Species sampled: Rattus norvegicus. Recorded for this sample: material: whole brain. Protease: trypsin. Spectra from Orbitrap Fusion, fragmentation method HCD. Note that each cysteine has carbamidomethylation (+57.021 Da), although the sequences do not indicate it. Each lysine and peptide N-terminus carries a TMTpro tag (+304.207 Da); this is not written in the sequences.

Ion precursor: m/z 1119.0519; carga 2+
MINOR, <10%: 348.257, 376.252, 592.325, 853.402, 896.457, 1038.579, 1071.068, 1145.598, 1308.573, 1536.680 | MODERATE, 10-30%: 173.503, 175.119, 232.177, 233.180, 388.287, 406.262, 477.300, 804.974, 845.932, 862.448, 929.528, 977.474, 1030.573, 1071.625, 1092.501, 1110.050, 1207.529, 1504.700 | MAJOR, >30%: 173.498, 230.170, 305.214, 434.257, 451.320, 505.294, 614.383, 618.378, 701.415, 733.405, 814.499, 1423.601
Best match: EALDEDDDTDISYK (99%)
Modifications: only the fixed ones
Theoretical neutral mass: 2236.0880 Da
Precursor error: +0.6 ppm
Observed mass: 2236.089 Da
Fragment ions:
y1+: 451.32
y2+: 614.38
y3+: 701.42
y4+: 814.50
y5+: 929.53
y6+: 1030.57
y7+: 1145.60
y10+: 1504.70
b1+: 434.26
b2+: 505.29
b3+: 618.38
b4+: 733.41
b5+: 862.45
b6+: 977.47
b7+: 1092.50
b8+: 1207.53
b9+: 1308.57
b10+: 1423.60
b11+: 1536.68
a1+: 406.26
a2+: 477.30
precursor-H2O++: 1110.05
cleaved tag: 305.21